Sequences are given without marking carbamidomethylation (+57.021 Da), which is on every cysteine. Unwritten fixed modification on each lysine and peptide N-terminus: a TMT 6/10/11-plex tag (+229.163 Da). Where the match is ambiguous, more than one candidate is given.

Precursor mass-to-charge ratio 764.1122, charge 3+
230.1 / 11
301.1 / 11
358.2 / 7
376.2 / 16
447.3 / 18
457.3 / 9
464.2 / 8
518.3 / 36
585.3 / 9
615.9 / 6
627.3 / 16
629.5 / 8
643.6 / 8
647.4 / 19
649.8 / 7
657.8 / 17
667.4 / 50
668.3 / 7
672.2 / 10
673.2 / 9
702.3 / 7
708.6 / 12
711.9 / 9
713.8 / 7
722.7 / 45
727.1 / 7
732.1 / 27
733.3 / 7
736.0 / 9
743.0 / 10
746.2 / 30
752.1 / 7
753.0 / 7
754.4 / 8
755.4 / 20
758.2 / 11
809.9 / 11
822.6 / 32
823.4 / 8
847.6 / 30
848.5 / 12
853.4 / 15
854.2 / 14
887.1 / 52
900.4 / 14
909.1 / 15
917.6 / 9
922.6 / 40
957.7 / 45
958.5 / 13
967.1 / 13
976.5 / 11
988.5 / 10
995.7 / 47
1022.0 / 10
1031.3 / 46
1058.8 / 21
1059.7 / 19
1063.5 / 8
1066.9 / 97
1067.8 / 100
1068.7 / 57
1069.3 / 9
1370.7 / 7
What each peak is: 376.2 -> y1 +K | 447.3 -> y2 +A | 518.3 -> y3 +A | 647.4 -> y4 +E | 847.6 -> y6 +SL | 976.5 -> y7 +E | 667.4 -> y8^2+ +K | 732.1 -> y9^2+ +E | 809.9 -> y11^2+ +VG | 853.4 -> y12^2+ +S | 917.6 -> y13^2+ +Q | 967.1 -> y14^2+ +V | 995.7 -> y15^2+ +G | 301.1 -> b1 +A | 358.2 -> b2 +G | 457.3 -> b3 +V | 585.3 -> b4 +Q | 657.8 -> b9^2+ | 722.7 -> b10^2+ +E | 822.6 -> b12^2+ +SL | 887.1 -> b13^2+ +E | 922.6 -> b14^2+ +A | 754.4 -> b6-NH3 | 758.2 -> p-H2O^3+ | 848.5 -> y6 isotope
ID: AGVQSVGEKESLEAAK - 99%
Mods: only the fixed ones | Formula: C91[13C]12H175N22[15N]3O32 | Error: -0.0 ppm | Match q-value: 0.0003 | Protein: Zinc finger CCCH domain-containing protein 18 (ZC3H18, Q86VM9) | Precursor neutral mass: 2289.315 Da | Order not fixed by the main ion series: V6-G7, S11-L12

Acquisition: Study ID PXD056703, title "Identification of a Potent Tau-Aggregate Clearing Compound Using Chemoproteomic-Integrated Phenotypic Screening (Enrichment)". Sample species: Homo sapiens. The sample: strain: SH-SY5Y; material: cell lysate; extract: streptavidin enrichment of probe-labelled proteins. The protein sample was treated with trypsin for digestion. Acquisition details: instrument Orbitrap Fusion Lumos, fragmentation CID. MS2 resolution: low (0.5 m/z tolerance).